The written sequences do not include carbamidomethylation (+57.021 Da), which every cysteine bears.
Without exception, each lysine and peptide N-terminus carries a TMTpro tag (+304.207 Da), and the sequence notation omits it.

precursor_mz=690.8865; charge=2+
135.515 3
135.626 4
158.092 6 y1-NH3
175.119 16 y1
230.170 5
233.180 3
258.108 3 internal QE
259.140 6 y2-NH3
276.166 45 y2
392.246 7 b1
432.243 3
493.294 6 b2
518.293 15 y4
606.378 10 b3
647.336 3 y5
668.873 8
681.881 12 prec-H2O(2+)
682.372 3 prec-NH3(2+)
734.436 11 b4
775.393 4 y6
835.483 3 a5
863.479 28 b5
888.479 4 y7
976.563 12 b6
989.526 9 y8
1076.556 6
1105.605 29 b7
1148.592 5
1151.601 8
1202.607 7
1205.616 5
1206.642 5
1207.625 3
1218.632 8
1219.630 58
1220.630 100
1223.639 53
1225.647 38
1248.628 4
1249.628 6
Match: STLQEIETR, probability 99%
Modifications: only the fixed ones
Calculated monoisotopic mass: 1379.7581 Da
Error: +0.3 ppm
Bond coverage: 8 of 8
Taxon: Mus musculus
Precursor neutral mass: 1379.758 Da
Order not fixed by the main ion series: none

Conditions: The biological material was derived from Mus musculus. Proximity biotinylation with an Arl13b-TurboID knock-in mouse was used to map the proteome of primary cilia in brain and compare it with kidney cilia. Streptavidin-enriched biotinylated proteins from TurboID and control tissues were quantified by multiplexed TMTpro proteomics after high-pH fractionation. Sample details: extract: streptavidin-enriched biotinylated proteins; fraction: fraction 1. Digest: trypsin. The technique used to fragment the peptides was HCD.